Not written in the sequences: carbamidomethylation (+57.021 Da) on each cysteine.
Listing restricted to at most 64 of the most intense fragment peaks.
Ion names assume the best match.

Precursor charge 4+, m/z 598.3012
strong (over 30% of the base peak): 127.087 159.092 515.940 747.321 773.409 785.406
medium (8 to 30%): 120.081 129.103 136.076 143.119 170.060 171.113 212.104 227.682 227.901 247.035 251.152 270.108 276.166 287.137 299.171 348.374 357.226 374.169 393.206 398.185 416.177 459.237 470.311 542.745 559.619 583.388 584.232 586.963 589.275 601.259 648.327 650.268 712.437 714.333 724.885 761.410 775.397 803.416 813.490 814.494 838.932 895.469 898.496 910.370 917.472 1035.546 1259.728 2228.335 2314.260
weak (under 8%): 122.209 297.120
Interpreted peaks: 773.409 = y13++; 785.406 = y7; 159.092 = immonium W; 515.940 = y13+++; 393.206 = y7++; 761.410 = int PNWLHL; 838.932 = y14++; 136.076 = immonium Y; 601.259 = b5; 898.496 = y8; 589.275 = y5; 1035.546 = y9; 724.885 = y12++; 270.108 = b2-NH3; 584.232 = b5-NH3; 648.327 = int PNWLH; 559.619 = y14+++; 398.185 = int PNW; 287.137 = b2; 895.469 = y15++; 212.104 = int PN; 251.152 = int LH; 416.177 = b3; 299.171 = int NAL; 714.333 = b6
Call: DK[Carbamyl]ENALMPNWLHLPVGYHGR - fairly high
Mods: carbamylation on K2
Precursor error: +0.3 ppm
Bond coverage: 10 of 19
Source protein: Fumarylacetoacetase (FAH, P16930)
Protein positions: 143-162
Residues whose order the peaks leave open: D1-K2, N4-A5, N9-L11, P14-V15, G16-R20

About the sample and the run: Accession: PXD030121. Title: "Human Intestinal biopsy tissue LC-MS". The specimen is from Homo sapiens. Experimental condition: material: colon biopsy tissue; clinical group: severe ulcerative colitis; treatment: none (no infliximab history). The proteins were cleaved with trypsin. Recorded with HCD fragmentation (instrument: Orbitrap Exploris 480).